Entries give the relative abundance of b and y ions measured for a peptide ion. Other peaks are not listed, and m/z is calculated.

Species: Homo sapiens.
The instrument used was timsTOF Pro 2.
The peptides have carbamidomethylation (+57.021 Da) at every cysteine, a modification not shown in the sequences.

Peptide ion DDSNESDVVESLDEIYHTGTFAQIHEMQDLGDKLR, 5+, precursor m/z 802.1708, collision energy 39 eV
561.18,54.6 [b5]
588.35,46.2 [y5]
701.43,70.6 [y6]
763.24,38.6 [b7]
944.52,84.0 [y8]
979.99,63.9 [y17 2+]
1075.56,18.5 [y9]
1177.45,46.2 [b11]
1237.12,100.0 [y21 2+]
1301.64,37.0 [y22 2+]

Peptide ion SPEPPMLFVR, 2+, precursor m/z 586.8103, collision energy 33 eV
314.13,84.2 [b3]
421.26,62.5 [y3]
534.34,30.0 [y4]
665.38,55.8 [y5]
762.43,74.2 [y6]
859.49,100.0 [y7]
988.53,57.5 [y8]

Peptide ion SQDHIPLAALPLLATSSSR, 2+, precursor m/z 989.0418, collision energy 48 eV
349.18,66.7 [y3]
436.22,68.3 [y4]
468.18,48.8 [b4]
537.26,67.5 [y5]
581.27,100.0 [b5]
608.30,71.5 [y6]
791.40,32.5 [b7]
834.47,68.3 [y8]
862.44,52.8 [b8]
931.52,63.4 [y9]
933.48,69.1 [b9]
1044.60,56.9 [y10]
1046.56,21.9 [b10]
1115.64,23.6 [y11]
1396.82,16.3 [y14]
1440.82,17.9 [b14]
1509.90,24.4 [y15]

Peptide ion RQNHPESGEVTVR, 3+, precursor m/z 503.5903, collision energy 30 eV
399.21,100.0 [b3]
487.25,89.5 [y9 2+]
536.27,49.4 [b4]
603.35,53.7 [y5]
660.37,59.3 [y6]
747.40,59.9 [y7]
876.44,29.0 [y8]
973.49,24.1 [y9]
1224.60,18.5 [y11]

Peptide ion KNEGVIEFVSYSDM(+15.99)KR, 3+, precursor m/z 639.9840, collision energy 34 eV
408.19,94.0 [y6 2+]
451.71,66.7 [y7 2+]
501.24,46.1 [y8 2+]
528.28,39.3 [b5]
565.28,35.0 [y4]
574.77,82.0 [y9 2+]
639.30,63.2 [y10 2+]
641.36,23.9 [b6]
652.31,54.7 [y5]
745.37,61.5 [y12 2+]
770.40,57.3 [b7]
808.37,53.0 [b14 2+]
815.37,66.7 [y6]
838.40,56.4 [y14 2+]
895.42,41.0 [y15 2+]
902.40,100.0 [y7]
917.47,47.9 [b8]
1001.47,63.2 [y8]
1016.54,66.7 [b9]
1103.57,70.9 [b10]
1148.54,46.1 [y9]
1277.58,17.9 [y10]
1390.67,28.2 [y11]

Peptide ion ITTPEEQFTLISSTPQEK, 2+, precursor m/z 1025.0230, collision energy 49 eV
501.27,53.3 [y4]
542.28,66.4 [b5]
602.31,69.7 [y5]
689.35,76.2 [y6]
776.38,60.6 [y7]
889.46,7.4 [y8]
1002.55,44.3 [y9]
1103.59,53.3 [y10]
1160.58,49.2 [b10]
1250.66,100.0 [y11]
1273.67,46.7 [b11]

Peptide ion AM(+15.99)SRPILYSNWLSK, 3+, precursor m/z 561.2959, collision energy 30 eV
324.18,83.6 [y5 2+]
336.68,47.7 [b6 2+]
347.23,39.1 [y3]
393.22,91.4 [b7 2+]
462.21,91.4 [b4]
533.31,65.6 [y4]
559.27,18.8 [b5]
647.35,44.5 [y5]
672.35,92.2 [b6]
688.89,62.5 [y11 2+]
732.40,53.9 [y12 2+]
734.38,97.7 [y6]
785.43,91.4 [b7]
805.92,64.8 [y13 2+]
897.45,100.0 [y7]
948.50,28.1 [b8]
1010.53,25.0 [y8]
1035.53,43.8 [b9]
1149.57,56.2 [b10]

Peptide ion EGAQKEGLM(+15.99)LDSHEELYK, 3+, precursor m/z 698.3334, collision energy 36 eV
386.17,100.0 [b4]
453.22,93.8 [y7 2+]
480.73,91.7 [b9 2+]
514.26,71.9 [b5]
537.27,82.3 [b10 2+]
567.28,46.9 [y9 2+]
594.78,60.4 [b11 2+]
640.79,85.4 [y10 2+]
643.30,42.7 [b6]
681.35,39.6 [y5]
697.34,78.1 [y11 2+]
700.33,54.2 [b7]
771.35,84.4 [b14 2+]
790.37,87.5 [y13 2+]
813.41,95.8 [b8]
818.40,65.6 [y6]
835.87,80.2 [b15 2+]
854.42,38.5 [y14 2+]
892.41,77.1 [b16 2+]
905.44,39.6 [y7]
960.45,42.7 [b9]
973.94,78.1 [b17 2+]
1020.46,63.5 [y8]
1133.55,35.4 [y9]
1275.59,34.4 [b12]

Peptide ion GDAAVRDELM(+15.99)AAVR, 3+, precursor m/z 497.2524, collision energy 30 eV
244.09,38.9 [b3]
343.17,28.4 [b7 2+]
345.22,35.4 [y3]
416.26,72.5 [y4]
538.78,34.5 [y9 2+]
563.30,41.0 [y5]
570.30,25.3 [b6]
588.31,100.0 [y10 2+]
623.83,9.2 [y11 2+]
659.35,85.2 [y12 2+]
685.33,22.3 [b7]
716.86,36.3 [y13 2+]
805.42,19.7 [y7]
814.37,31.4 [b8]
927.45,18.8 [b9]

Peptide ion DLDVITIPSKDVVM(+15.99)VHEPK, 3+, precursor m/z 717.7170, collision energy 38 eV
229.12,29.0 [b2]
244.17,37.4 [y2]
344.15,38.4 [b3]
443.21,65.8 [b4]
556.30,35.3 [b5]
599.32,33.7 [y10 2+]
599.32,41.6 [b11 2+]
609.34,28.4 [y5]
642.83,32.1 [y11 2+]
657.35,36.8 [b6]
691.36,86.9 [y12 2+]
747.90,51.1 [y13 2+]
756.37,28.4 [y6]
798.43,92.1 [y14 2+]
854.97,100.0 [y15 2+]
855.44,12.6 [y7]
867.48,34.2 [b8]
904.50,35.3 [y16 2+]
954.51,27.4 [y8]
954.51,11.1 [b9]
962.02,18.9 [y17 2+]
1069.53,18.4 [y9]
1197.63,10.5 [y10]
1197.64,11.1 [b11]
1284.66,27.4 [y11]
1296.70,30.5 [b12]
1381.71,15.3 [y12]
1542.81,25.3 [b14]

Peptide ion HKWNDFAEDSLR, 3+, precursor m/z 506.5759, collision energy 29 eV
341.16,79.4 [b5 2+]
375.24,35.7 [y3]
414.69,31.2 [b6 2+]
419.21,21.7 [y7 2+]
450.21,44.8 [b7 2+]
452.24,25.4 [b3]
490.26,80.1 [y4]
566.28,32.3 [b4]
572.25,48.5 [b9 2+]
619.30,77.2 [y5]
681.31,34.2 [b5]
690.34,100.0 [y6]
690.83,25.7 [y11 2+]
828.38,39.3 [b6]
837.41,40.4 [y7]
899.42,20.6 [b7]
952.44,28.3 [y8]
1066.48,26.1 [y9]
1143.49,16.2 [b9]